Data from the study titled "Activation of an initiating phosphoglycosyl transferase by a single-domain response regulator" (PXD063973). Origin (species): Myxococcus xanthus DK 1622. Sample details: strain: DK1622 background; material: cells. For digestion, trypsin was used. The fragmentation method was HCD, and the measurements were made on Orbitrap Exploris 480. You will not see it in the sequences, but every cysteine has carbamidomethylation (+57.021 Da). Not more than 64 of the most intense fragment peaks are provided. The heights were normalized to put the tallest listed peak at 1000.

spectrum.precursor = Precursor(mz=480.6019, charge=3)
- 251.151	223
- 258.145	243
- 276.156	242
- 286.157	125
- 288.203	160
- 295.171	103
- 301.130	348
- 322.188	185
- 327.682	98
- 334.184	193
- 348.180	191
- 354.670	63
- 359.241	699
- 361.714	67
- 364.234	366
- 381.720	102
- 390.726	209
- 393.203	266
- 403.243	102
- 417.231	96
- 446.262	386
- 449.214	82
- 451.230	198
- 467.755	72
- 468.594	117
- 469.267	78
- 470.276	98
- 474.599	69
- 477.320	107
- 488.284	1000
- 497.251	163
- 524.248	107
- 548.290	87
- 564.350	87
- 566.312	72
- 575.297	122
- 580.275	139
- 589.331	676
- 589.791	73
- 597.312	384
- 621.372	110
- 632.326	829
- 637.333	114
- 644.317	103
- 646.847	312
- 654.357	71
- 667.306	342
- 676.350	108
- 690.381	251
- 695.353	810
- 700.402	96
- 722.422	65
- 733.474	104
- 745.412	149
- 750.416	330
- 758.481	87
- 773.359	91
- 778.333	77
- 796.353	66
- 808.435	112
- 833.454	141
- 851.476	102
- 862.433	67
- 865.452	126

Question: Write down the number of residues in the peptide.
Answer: The peptide is 13 residues long.

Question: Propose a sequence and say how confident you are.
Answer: LLHLSGETTEALR, 99%

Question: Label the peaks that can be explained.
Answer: y2 = 288.203, y3 = 359.241, y4 = 488.284, y5 = 589.331, y5(2+) = 295.171, y6 = 690.381, b3 = 364.234, b4 = 477.320, b5 = 564.350, b6 = 621.372, b7 = 750.416, b8 = 851.476, y4-18 = 470.276, b8-18 = 833.454, b8-18(2+) = 417.231, b9-18(2+) = 467.755, a7 = 722.422, precursor-18(3+) = 474.599, int. LSG = 258.145

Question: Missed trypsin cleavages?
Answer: Missed cleavages: none.

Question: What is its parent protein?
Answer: Polyketide synthase type I (MXAN_4530, Q1D3S5), residues 597 to 609.

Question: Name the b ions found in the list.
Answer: b3, b4, b5, b6, b7 and b8.

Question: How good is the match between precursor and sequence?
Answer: The expected m/z is 480.5999, making the error +4.1 ppm.